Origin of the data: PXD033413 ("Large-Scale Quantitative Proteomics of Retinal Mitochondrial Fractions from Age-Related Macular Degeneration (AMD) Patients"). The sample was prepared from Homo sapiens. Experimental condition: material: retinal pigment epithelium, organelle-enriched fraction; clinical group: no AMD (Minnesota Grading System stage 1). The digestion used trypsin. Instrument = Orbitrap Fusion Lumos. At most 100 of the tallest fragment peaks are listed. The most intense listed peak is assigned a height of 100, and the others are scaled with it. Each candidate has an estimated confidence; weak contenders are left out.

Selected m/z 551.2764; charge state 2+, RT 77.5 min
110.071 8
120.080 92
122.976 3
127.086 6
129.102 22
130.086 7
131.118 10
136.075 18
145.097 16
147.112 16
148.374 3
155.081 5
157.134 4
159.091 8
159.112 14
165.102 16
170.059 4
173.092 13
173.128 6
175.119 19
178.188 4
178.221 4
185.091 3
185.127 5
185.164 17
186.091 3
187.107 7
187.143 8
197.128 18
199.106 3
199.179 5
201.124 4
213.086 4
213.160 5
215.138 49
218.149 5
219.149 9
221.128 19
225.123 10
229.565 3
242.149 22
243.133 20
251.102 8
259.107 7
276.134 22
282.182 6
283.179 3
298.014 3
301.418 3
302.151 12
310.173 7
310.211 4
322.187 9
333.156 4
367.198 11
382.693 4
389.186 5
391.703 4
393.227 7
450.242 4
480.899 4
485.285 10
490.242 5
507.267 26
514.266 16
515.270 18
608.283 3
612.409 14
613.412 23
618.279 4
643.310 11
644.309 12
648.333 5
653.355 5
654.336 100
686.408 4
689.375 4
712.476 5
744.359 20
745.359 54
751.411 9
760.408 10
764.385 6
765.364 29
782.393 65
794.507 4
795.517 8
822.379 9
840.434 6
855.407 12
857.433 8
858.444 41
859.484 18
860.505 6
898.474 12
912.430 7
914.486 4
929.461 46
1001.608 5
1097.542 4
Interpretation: ATFQFNAFR, very strong
PTMs: none
Formula: C52H72N14O13
Precursor mass error: -1.9 ppm
Matched intensity: 35%
Cleavages seen: 7 of 8
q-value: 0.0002
Taxon: Homo sapiens
Peak annotations: 120.08 [imm(F)]; 145.10 [a2]; 155.08 [b2-H2O]; 173.09 [b2]; 175.12 [y1]; 302.15 [b3-H2O]; 322.19 [y2]; 333.16 [FNA internal]; 391.70 [y6^2+]; 393.23 [y3]; 490.24 [y4-NH3]; 507.27 [y4]; 654.34 [y5]; 765.36 [y6-NH3]; 782.39 [y6]; 912.43 [y7-NH3]; 929.46 [y7]
Probable second peptide in the scan: ELLTEFGYK (2+, m/z 550.29): 147.11 [y1]; 243.13 [b2]; 310.17 [y2]; 367.20 [y3]; 514.27 [y4]; 643.31 [y5]; 744.36 [y6]; 857.43 [y7]